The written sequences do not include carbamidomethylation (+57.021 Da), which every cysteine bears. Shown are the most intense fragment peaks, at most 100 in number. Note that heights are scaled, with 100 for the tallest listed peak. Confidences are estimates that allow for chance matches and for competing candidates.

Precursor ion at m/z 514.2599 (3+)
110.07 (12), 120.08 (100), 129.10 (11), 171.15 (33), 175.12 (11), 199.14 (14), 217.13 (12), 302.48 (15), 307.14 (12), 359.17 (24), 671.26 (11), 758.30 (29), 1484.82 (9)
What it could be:
1. VVLPFNISCGFCK 90%
Precursor mass error: +0.1 ppm; Intensity explained: 80%; Cleavages seen: 4 of 12; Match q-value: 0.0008; Precursor neutral mass: 1539.758 Da; Residues whose order the peaks leave open: L3-I7, C9-F11, C12-K13
Marked peaks: [(120.08, "imm. F"), (129.10, "y1-H2O"), (171.15, "a2"), (199.14, "b2"), (307.14, "y2"), (359.17, "int PFN"), (671.26, "y5"), (758.30, "y6")]

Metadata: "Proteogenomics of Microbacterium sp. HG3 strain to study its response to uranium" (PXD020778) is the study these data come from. Organism: Microbacterium sp. The study examines the proteome of Microbacterium sp. HG3 exposed to 10 µM uranyl nitrate compared with unexposed control cultures. Samples were taken 30 min, 4 h and 24 h after exposure, and spectra were searched against a protein database derived from the strain's complete genome. Sample conditions: strain: HG3. Proteolysis: trypsin. MS/MS acquired on Q Exactive HF.